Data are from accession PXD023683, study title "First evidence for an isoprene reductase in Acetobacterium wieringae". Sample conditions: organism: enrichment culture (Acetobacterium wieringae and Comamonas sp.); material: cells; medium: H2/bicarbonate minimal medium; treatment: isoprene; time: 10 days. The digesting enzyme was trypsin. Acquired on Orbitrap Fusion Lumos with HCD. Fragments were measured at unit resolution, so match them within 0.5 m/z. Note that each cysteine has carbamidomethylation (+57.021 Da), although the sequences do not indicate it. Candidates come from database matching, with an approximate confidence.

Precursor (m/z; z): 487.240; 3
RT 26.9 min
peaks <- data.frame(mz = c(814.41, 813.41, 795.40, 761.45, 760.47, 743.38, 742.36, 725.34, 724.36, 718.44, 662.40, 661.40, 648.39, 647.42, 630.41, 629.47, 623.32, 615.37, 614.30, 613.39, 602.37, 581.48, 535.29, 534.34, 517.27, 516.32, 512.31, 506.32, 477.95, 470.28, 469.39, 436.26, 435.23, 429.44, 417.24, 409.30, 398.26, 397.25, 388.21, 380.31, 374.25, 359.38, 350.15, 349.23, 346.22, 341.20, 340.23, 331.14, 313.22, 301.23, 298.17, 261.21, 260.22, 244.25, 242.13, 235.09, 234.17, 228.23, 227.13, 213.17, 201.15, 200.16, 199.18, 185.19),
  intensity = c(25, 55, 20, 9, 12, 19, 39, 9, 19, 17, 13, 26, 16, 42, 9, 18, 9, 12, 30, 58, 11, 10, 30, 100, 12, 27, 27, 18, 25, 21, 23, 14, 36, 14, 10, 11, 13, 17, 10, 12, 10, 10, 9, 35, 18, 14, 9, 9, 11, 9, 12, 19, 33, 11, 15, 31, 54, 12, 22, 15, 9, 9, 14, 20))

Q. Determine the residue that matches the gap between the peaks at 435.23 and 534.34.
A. Measured gap 99.11 versus residue mass 99.07: a match to valine (V).

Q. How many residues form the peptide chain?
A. 13 residues long.

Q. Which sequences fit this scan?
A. HPEAVIAETYDSK (very high)

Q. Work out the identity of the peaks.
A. y2 = 234.17, b3-H2O = 346.22, y3 = 349.23, y3 M+1 = 350.15, b4-H2O = 417.24, b4 = 435.23, b4 M+1 = 436.26, a5 = 506.32, y4 = 512.31, b5-H2O = 516.32, b5-H2O M+1 = 517.27, b5 = 534.34, b5 M+1 = 535.29, y5 or y11++ = 613.39, b6 = 647.42, b6 M+1 = 648.39, b7 = 718.44, y6 = 742.36, y6 M+1 = 743.38, y7 = 813.41, y7 M+1 = 814.41

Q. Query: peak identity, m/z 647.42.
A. That's b6 at m/z 647.42, in other words the first 6 residues (HPEAVI), charge 1+.